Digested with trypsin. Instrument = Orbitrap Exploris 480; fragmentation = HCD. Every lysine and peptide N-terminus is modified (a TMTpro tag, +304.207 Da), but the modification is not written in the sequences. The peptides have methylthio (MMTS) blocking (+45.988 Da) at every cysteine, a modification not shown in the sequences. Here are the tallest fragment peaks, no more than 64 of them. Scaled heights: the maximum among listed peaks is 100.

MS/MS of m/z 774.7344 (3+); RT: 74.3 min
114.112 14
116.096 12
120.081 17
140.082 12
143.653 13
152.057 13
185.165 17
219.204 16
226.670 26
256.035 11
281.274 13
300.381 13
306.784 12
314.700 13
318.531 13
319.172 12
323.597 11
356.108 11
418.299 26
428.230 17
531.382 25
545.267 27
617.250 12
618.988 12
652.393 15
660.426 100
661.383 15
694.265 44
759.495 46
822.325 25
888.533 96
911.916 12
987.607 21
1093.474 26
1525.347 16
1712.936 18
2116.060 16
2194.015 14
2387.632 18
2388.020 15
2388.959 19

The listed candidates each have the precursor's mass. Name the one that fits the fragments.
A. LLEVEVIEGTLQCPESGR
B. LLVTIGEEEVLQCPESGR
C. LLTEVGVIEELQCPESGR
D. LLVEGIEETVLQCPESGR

A, sequence LLEVEVIEGTLQCPESGR.

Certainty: confident, 99%
Annotation:
319.172	y3
418.299	b1
531.382	b2
545.267	y5
660.426	b3
694.265	y6
759.495	b4
822.325	y7
888.533	b5
987.607	b6
1093.474	y10